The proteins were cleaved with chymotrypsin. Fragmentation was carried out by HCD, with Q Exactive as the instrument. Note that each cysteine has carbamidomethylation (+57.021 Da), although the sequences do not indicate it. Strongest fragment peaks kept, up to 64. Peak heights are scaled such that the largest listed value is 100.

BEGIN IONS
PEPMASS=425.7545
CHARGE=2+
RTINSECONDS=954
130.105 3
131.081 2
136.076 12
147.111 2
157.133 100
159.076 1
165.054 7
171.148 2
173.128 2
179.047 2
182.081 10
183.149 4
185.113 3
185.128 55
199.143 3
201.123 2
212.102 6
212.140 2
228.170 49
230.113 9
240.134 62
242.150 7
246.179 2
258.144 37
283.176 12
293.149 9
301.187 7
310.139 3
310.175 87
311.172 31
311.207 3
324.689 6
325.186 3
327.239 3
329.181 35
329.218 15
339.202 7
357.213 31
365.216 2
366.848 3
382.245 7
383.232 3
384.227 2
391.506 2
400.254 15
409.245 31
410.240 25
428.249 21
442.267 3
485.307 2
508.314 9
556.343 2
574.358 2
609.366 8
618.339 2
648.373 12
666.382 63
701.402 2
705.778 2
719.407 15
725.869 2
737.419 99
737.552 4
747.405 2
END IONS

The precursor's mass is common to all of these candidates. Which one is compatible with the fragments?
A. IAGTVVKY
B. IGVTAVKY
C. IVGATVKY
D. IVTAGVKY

Option A: IAGTVVKY. Matched fragment ions of the b and y series: 10 for A, 5 for B, 5 for C and 5 for D.

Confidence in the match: 0.99
Marked peaks: 131.08 GT-28 internal | 136.08 immonium Y | 157.13 a2 | 159.08 GT internal | 171.15 VV-28 internal | 173.13 TV-28 internal | 182.08 y1 | 185.13 b2 | 199.14 VV internal | 201.12 TV internal | 212.10 AGT-18 internal | 228.17 VK internal | 230.11 AGT internal | 240.13 GTV-18 internal | 242.15 b3 | 258.14 GTV internal | 293.15 y2-17 | 310.18 y2 | 324.69 y6-18^2 | 325.19 b4-18 | 327.24 VVK internal | 329.18 AGTV internal | 357.21 GTVV internal | 409.25 y3 | 442.27 b5 | 508.31 y4 | 609.37 y5 | 648.37 y6-18 | 666.38 y6 | 719.41 y7-18 | 737.42 y7